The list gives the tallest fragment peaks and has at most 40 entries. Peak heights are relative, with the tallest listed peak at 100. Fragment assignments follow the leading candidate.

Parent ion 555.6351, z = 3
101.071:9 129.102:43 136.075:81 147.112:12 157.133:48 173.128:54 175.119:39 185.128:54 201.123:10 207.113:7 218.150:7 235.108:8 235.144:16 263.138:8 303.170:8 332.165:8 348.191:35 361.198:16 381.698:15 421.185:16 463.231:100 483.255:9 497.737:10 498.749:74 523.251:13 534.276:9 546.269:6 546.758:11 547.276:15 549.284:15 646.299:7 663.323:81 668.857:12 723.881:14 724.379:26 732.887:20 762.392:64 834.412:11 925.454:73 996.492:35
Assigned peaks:
y1 +K: 147.112
y2 +A: 218.150
y11^2: 668.857
y12^2 +Q: 732.887
b2 +TV: 201.123
b12^2: 724.379
y1-18: 129.102
y12-18^2: 723.881
a2: 173.128
imm. Q: 101.071
Match: TVQFETKDEQKIAK
Chance of being right: 0.90
Close rivals: -
Monoisotopic mass: 1663.8781 Da
Precursor mass error: +3.2 ppm
Intensity explained: 19%
Bonds covered: 4 of 13
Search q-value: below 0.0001
Neutral mass: 1663.883 Da

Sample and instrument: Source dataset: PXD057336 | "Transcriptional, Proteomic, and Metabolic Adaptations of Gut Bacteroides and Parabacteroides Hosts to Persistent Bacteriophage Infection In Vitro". Pellets and lyophilized supernatants were lysed in SDS/TEAB, reduced with DTT, alkylated with IAA and trypsin-digested on S-Trap columns. 1D nanoLC-MS/MS ran on a 75 cm C18 column with a 140 min gradient on an Orbitrap Exploris 480, top-15 DDA. The protease used was trypsin. How were the spectra acquired? On Orbitrap Exploris 480, using HCD.